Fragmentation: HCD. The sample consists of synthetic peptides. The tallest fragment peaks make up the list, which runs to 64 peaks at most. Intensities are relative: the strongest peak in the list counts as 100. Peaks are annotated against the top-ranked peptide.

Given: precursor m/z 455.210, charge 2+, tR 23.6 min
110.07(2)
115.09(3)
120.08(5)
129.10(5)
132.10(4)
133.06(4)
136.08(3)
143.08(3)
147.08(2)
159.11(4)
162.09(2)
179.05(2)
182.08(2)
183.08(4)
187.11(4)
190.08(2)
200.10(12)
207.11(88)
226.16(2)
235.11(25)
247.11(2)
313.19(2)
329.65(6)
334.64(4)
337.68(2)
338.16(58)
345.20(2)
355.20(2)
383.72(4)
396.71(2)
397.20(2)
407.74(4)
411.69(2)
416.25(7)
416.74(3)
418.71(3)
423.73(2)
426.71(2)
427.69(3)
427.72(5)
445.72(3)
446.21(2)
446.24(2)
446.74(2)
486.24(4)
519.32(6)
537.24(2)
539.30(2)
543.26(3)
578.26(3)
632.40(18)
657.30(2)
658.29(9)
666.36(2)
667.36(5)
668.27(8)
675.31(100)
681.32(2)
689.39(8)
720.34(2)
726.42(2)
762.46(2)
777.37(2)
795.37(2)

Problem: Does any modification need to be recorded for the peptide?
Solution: No reportable modification.

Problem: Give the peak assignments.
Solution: {"y1 +N": 133.06, "y2 +G": 190.08, "y5 +KEM": 578.26, "y6 +P": 675.31, "y6²⁺": 338.16, "y7²⁺ +F": 411.69, "b2 +SF": 235.11, "b6": 720.34, "b7 +G": 777.37, "y6-H2O": 657.30, "y6-NH3": 658.29, "y6-NH3²⁺": 329.65, "a2": 207.11, "int PK": 226.16, "int PKE": 355.20, "int PKEM": 486.24, "int PKEMG": 543.26, "imm. F": 120.08}

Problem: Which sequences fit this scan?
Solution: SFPKEMGN 0.99

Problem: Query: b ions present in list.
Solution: b2, b6 and b7.

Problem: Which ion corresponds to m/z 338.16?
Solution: The ion y6²⁺ accounts for m/z 338.16: the last 6 residues (PKEMGN), charge 2+.

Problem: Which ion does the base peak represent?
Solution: The peak at m/z 675.31 is the ion y6, which here means the last 6 residues (PKEMGN), charge 1+.